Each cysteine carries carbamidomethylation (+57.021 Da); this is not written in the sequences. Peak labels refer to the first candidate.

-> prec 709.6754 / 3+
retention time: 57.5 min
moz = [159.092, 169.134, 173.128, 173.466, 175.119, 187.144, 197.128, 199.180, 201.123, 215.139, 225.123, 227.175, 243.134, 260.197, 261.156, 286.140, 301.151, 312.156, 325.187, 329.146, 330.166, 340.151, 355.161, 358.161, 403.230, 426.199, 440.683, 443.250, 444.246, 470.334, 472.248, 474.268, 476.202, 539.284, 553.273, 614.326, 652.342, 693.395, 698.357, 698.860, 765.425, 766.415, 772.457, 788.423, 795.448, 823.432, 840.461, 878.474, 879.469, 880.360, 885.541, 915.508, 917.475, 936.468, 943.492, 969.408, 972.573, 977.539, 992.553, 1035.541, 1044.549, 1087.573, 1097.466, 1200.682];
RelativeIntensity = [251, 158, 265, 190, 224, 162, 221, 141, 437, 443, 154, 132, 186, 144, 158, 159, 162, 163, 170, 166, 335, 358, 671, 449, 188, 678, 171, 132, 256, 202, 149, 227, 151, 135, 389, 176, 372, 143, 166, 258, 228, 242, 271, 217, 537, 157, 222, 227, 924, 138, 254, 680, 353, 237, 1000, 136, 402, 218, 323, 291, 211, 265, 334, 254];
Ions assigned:
mz,ion
159.092,imm W
261.156,y2
403.230,y4
440.683,b8-H2O^2
474.268,y5
476.202,b9-H2O^2
788.423,y8
880.360,b8-H2O
917.475,y9
969.408,b9
1087.573,y11
1097.466,b11
Best candidate: THEDWGATAAGIENSIAAANK - 90%
Modifications: none | Share of listed intensity explained: 15% | Bonds covered: 8 of 20 | Order not fixed by the main ion series: T1-A9, N14-I16, N20-K21

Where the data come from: Sample details: organism: mouse gut microbiome with Escherichia coli spike-in; material: feces peptides spiked with E. coli peptides; treatment: 13C-labeled E. coli peptide spike-in; dose: 2 atom% 13C. Digestion of the proteins employed trypsin. The fragmentation method was HCD, and the measurements were made on Orbitrap Fusion.